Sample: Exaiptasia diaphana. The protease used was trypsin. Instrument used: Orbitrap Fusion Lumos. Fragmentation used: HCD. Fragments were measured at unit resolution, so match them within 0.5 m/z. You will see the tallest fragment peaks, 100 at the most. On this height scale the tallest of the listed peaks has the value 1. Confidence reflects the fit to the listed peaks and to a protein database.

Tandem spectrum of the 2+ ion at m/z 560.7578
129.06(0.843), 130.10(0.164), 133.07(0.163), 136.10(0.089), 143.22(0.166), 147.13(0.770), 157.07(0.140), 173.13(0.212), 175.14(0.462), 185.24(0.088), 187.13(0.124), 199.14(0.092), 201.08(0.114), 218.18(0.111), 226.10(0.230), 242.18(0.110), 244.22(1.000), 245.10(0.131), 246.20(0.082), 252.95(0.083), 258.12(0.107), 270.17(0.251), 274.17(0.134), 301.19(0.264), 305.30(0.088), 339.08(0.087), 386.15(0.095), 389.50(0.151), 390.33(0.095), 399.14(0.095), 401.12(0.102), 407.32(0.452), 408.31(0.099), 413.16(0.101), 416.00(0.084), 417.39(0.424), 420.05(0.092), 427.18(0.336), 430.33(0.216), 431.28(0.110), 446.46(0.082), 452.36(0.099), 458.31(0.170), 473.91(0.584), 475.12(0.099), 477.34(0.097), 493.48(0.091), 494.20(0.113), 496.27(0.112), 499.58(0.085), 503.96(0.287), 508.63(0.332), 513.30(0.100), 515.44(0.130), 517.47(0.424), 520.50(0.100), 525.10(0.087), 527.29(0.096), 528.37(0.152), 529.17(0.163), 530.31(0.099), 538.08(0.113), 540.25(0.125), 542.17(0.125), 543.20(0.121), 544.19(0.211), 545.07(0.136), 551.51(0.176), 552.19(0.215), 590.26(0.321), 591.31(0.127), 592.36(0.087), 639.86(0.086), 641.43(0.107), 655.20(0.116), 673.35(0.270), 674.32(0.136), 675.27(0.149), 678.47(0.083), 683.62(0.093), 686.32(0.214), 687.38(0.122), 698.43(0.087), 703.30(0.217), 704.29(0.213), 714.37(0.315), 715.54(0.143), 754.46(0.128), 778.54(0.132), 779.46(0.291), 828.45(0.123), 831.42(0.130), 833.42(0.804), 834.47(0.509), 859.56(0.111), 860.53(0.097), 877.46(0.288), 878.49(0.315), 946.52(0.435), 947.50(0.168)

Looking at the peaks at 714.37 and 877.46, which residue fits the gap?
gap=163.09; residue=tyrosine (Y); residue mass=163.06

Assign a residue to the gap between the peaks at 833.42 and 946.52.
With a residue mass of 113.08, leucine or isoleucine (L/I) matches the gap of 113.10.

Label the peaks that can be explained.
| m/z | ion |
|---|---|
| 129.06 | y1-H2O |
| 136.10 | Imm-Y |
| 147.13 | y1 or a2 |
| 157.07 | b2-H2O |
| 175.14 | b2 |
| 244.22 | y2 |
| 270.17 | b3-H2O |
| 407.32 | y3 |
| 408.31 | y3 M+1 |
| 417.39 | y6++ |
| 473.91 | y7++ |
| 517.47 | y8++ |
| 527.29 | y4-NH3 |
| 673.35 | y5 |
| 674.32 | y5 M+1 |
| 714.37 | b6 |
| 715.54 | b6 M+1 |
| 833.42 | y6 |
| 834.47 | y6 M+1 |
| 877.46 | b7 |
| 946.52 | y7 |
| 947.50 | y7 M+1 |

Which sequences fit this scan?
  SSLC[+57.0215]EHYPK - almost certain

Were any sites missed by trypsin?
No, none.